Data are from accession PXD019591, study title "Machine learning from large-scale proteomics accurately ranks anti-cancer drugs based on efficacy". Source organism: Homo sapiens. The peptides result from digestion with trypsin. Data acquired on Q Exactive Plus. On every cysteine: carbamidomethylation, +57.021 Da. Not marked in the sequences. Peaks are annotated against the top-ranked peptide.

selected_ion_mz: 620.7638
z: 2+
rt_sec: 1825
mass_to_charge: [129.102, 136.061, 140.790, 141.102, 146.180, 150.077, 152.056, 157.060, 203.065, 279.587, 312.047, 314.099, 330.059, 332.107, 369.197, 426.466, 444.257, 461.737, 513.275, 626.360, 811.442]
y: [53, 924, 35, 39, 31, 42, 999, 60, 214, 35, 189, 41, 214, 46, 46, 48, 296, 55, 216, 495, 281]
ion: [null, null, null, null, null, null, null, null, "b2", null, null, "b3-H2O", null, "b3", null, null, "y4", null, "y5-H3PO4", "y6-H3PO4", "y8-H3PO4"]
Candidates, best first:
1. SDEGQLS[Phospho]PATR, probability 0.99
Elemental formula: C46H78N15O23P; Calculated monoisotopic mass: 1239.5133 Da; Share of listed intensity explained: 36%; Cleavages seen: 3 of 10; Source protein: Plectin (PLEC, Q15149); Residues: 714-724; Species: Homo sapiens; Observed mass: 1239.513 Da